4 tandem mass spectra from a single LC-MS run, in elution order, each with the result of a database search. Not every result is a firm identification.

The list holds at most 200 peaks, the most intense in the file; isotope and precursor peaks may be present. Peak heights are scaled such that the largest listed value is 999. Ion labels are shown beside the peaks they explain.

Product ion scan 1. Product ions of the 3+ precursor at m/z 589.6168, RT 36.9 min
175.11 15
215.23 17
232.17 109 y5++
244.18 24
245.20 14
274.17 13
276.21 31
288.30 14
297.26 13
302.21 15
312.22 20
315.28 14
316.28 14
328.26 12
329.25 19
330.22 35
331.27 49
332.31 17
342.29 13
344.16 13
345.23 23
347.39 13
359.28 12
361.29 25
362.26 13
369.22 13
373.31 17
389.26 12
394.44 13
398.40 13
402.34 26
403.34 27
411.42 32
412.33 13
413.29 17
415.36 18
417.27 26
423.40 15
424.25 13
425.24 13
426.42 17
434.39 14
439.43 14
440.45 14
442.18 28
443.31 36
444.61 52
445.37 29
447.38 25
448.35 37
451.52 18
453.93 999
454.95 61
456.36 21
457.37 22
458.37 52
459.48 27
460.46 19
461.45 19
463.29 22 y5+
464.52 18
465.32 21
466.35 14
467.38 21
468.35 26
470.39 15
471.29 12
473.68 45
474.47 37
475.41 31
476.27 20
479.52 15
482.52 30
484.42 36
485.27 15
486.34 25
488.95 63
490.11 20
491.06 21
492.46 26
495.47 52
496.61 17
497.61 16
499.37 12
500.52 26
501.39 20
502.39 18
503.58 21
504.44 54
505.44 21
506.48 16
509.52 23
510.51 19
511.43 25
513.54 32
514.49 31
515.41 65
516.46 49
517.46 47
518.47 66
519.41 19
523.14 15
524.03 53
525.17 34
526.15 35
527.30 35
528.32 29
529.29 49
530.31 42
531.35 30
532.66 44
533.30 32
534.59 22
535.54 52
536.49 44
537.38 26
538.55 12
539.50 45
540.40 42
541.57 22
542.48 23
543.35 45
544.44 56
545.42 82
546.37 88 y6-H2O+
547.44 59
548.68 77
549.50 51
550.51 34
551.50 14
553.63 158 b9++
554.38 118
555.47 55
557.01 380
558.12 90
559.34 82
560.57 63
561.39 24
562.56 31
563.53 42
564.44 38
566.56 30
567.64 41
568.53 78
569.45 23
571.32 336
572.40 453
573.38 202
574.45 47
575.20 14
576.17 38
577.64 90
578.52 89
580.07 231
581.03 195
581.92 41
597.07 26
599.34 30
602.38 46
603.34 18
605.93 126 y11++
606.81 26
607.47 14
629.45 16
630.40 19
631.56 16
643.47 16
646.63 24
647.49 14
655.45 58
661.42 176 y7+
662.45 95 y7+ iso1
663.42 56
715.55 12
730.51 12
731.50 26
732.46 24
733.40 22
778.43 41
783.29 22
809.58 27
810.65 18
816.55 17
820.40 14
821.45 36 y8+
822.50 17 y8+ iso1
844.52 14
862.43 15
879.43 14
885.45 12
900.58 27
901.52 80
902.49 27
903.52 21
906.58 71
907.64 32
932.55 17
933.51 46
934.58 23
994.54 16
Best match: TKEVVC[Propionamide]TNC[Carbamidomethyl]PTGTTGK
Assignment confidence: favoured

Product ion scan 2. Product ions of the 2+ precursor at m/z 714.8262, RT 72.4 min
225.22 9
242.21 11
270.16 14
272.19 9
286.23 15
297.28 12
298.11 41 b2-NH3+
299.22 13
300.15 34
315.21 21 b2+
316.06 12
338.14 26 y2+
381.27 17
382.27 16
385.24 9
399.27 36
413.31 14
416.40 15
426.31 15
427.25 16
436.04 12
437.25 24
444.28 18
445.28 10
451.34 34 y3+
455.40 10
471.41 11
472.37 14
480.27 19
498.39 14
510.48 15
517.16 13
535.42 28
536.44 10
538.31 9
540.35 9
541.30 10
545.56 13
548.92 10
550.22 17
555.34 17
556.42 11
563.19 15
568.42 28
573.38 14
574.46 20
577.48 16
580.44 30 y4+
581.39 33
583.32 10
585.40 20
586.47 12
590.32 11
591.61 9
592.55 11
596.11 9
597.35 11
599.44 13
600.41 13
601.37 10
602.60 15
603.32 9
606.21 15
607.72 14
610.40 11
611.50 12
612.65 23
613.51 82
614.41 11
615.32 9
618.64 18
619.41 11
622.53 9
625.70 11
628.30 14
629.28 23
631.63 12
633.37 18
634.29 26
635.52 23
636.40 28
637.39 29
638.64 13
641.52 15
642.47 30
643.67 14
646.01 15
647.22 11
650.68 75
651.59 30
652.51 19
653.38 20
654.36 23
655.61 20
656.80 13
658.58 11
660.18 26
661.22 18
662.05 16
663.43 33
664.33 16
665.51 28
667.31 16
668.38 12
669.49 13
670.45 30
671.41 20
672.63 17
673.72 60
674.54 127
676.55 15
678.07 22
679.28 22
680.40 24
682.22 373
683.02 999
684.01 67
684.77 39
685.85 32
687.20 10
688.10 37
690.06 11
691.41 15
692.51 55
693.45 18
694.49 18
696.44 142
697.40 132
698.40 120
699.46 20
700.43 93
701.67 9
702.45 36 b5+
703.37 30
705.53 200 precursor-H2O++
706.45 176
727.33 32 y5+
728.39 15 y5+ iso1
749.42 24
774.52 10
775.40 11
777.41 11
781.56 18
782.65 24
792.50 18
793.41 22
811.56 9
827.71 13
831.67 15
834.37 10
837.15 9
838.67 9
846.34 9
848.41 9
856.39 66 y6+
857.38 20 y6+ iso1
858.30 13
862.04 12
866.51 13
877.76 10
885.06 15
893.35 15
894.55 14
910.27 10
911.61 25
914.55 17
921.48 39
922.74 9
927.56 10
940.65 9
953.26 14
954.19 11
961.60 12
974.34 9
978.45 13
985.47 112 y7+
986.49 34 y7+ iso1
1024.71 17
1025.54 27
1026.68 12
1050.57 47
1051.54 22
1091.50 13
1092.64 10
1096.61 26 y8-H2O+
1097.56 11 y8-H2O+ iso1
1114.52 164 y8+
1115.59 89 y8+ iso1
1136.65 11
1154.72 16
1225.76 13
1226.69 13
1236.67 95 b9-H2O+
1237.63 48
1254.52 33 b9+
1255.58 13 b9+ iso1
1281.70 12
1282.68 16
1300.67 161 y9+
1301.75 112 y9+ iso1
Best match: KWQ[Deamidated]EEM[Oxidation]ELYR
Assignment confidence: secure
Mods: deamidation on Q3 and oxidation on M6
Formula: C63H93N15O21S
Bonds covered: 9 of 9
Order not shown by the fragments: none

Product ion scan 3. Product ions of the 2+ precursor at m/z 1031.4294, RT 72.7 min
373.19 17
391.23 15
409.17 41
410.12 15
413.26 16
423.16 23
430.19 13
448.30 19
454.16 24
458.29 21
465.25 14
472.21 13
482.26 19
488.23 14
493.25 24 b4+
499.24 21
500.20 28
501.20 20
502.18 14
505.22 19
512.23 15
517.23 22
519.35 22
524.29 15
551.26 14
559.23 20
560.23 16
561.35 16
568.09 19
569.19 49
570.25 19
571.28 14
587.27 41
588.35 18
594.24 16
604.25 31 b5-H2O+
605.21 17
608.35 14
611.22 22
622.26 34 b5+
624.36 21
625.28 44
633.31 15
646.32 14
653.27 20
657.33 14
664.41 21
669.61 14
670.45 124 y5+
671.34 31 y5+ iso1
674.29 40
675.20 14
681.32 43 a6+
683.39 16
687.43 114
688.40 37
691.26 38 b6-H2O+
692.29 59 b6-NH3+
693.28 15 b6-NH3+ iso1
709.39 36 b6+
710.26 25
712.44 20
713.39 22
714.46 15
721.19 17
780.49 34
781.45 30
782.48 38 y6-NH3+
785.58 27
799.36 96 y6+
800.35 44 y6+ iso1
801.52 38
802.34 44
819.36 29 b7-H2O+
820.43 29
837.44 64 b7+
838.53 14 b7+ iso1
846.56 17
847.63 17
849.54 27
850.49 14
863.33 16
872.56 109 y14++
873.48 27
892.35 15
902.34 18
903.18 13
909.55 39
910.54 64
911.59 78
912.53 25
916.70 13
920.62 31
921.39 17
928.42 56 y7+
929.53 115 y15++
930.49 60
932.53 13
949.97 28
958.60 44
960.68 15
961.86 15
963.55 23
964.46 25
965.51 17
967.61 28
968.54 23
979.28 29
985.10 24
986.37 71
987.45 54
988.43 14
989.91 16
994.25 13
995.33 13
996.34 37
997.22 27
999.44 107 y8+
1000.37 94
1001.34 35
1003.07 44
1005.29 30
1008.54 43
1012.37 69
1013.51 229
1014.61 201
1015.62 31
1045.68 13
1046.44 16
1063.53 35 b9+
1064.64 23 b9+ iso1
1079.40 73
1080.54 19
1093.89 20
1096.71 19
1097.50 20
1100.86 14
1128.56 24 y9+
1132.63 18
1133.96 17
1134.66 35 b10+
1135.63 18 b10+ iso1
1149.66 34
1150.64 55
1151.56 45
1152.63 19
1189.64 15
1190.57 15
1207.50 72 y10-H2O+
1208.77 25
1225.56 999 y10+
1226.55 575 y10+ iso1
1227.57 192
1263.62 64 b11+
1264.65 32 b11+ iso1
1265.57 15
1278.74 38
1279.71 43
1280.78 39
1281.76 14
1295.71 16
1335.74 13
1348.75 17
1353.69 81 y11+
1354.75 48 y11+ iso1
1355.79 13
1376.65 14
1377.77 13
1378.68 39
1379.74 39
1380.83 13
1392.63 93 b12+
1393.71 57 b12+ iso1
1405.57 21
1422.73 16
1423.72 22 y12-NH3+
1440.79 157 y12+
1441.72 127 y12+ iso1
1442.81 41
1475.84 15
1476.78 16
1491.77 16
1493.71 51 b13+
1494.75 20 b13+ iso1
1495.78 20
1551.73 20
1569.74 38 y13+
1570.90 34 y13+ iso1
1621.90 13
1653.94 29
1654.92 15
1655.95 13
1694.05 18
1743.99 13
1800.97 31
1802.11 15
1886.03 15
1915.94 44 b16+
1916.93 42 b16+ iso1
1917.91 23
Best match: GFNC[Propionamide]ESKPEAEETC[Carbamidomethyl]FDK
Assignment confidence: probable
Mods: propionamide on C4 and carbamidomethylation on C14
Formula: C86H128N22O33S2
Bonds covered: 13 of 16
Order not shown by the fragments: G1-F2, C14-D16

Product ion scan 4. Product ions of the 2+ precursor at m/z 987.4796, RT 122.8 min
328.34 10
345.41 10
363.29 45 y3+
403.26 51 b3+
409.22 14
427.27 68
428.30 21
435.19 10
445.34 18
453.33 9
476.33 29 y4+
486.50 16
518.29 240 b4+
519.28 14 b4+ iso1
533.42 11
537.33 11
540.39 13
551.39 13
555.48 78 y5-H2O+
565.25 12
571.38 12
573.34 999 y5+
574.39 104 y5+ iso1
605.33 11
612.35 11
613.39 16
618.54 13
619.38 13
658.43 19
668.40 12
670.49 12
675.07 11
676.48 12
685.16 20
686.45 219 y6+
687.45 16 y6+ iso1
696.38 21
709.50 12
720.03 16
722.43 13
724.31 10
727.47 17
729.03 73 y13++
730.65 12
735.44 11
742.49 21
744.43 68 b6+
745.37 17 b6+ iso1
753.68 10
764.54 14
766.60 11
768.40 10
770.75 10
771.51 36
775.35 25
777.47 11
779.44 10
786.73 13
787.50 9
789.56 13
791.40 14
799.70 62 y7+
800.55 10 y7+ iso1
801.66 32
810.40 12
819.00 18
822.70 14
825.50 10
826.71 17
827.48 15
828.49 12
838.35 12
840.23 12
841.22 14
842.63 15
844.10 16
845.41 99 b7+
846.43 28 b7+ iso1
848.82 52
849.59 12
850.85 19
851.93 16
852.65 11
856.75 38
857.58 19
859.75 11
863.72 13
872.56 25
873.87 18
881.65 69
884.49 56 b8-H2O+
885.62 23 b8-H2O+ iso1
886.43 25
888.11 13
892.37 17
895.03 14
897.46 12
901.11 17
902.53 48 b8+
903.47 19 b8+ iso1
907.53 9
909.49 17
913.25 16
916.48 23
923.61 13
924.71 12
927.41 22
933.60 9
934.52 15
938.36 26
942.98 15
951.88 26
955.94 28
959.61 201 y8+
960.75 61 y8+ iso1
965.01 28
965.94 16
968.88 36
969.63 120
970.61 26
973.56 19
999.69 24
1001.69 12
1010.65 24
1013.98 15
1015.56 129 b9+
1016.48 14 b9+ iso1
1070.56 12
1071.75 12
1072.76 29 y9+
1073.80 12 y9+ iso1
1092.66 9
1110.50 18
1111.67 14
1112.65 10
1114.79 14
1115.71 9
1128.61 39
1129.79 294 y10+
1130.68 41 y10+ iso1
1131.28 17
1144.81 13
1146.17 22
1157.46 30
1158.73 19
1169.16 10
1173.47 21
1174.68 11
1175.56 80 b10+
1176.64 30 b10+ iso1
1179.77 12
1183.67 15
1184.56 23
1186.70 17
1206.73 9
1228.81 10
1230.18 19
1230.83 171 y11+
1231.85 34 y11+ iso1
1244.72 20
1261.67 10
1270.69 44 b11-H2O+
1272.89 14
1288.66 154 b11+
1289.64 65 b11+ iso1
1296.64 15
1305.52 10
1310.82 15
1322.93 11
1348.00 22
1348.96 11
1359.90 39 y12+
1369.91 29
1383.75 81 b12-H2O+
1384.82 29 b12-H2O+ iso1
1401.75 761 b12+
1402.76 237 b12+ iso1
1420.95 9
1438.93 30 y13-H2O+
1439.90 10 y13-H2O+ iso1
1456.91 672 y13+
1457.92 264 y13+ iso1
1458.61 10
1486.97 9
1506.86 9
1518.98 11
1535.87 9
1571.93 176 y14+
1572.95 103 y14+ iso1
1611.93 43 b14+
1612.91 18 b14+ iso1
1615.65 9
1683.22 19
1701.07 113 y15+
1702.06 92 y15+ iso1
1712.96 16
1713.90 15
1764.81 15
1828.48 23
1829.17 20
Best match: C[Propionamide]VEDPETGLC[Carbamidomethyl]LLPLTDK
Assignment confidence: favoured

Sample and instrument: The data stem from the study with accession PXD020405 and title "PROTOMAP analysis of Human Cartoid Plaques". The sample was taken from Homo sapiens. The study compares the proteome of ruptured (ulcerated) regions of human carotid atherosclerotic plaques with stable plaque tissue from the same specimens, using the PROTOMAP approach. Recorded for this sample: material: carotid atherosclerotic plaque tissue; clinical group: carotid atherosclerosis; method: SDS-PAGE in-gel tryptic digest, label-free LC-MS/MS; fraction: gel band 2. The protease used was trypsin. Peptides were fragmented with CID. Fragment m/z values are accurate only to about 0.5.